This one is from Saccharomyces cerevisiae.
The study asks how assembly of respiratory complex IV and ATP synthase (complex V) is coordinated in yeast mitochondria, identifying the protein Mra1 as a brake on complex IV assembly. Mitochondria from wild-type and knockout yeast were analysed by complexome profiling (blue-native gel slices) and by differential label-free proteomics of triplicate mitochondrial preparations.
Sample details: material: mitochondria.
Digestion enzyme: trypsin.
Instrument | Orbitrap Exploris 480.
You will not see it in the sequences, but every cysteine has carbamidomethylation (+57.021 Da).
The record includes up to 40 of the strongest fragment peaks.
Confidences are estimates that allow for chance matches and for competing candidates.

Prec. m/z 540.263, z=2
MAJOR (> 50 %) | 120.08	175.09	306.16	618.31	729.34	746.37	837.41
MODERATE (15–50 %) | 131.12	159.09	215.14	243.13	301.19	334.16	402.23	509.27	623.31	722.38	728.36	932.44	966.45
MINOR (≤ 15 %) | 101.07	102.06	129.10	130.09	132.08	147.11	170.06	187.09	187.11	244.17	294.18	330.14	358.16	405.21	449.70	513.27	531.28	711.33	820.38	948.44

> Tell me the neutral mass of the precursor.
1078.511 Da, the result of (m/z minus 1.00728) times 2.

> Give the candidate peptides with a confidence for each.
FWQSETGPK
Confidence in the match: 0.99

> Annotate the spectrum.
y7 = 746.37 | Imm-F = 120.08 | y7-NH3 = 729.34 | y6 = 618.31 | a2 = 306.16 | y7-H2O = 728.36 | y4 = 402.23 | Imm-W = 159.09 | y8 = 932.44 | b2 = 334.16 | y3 = 301.19 | y1 = 147.11 | y2 = 244.17 | y1-H2O = 129.10 | Imm-Q = 101.07 | y5 = 531.28 | Imm-E = 102.06 | y5-H2O = 513.27 | y1-NH3 = 130.09
Probable second peptide in the scan: LQDVNSQFK (2+), giving y2 = 294.18 | y4 = 509.27 | y5 = 623.31 | y6 = 722.38 | y7 = 837.41